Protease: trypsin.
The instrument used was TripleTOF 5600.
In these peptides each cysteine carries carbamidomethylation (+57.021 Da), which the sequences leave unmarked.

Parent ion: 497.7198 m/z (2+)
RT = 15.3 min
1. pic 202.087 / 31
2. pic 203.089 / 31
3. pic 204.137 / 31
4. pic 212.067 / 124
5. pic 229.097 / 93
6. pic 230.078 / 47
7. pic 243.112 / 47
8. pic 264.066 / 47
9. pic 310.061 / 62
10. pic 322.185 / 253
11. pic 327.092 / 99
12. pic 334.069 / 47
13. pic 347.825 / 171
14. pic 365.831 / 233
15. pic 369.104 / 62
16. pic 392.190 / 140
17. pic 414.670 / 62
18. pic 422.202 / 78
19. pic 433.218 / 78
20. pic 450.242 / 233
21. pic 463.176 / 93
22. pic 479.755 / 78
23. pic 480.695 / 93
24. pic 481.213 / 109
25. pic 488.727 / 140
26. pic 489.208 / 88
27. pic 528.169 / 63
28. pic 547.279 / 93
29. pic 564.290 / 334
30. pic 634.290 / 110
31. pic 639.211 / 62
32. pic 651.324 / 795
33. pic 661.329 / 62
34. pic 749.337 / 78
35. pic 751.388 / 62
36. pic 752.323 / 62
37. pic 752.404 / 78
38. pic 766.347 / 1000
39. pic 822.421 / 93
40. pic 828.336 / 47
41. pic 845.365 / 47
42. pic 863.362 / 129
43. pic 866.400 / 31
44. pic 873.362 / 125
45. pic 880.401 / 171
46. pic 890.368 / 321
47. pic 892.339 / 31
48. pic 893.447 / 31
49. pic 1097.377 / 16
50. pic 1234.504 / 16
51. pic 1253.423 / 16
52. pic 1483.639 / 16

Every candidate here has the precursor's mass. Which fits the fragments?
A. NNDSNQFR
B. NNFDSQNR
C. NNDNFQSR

NNDSNQFR, listed as A.

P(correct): 99%
Matched peaks: 766.35 y6 | 651.32 y5 | 564.29 y4 | 322.19 y2 | 450.24 y3 | 880.40 y7 | 863.36 y7-NH3 | 212.07 b2-NH3 | 634.29 y5-NH3 | 327.09 b3-NH3 | 229.10 b2 | 489.21 parent-NH3^2 | 433.22 y3-NH3 | 528.17 b5-NH3 | 230.08 internal ND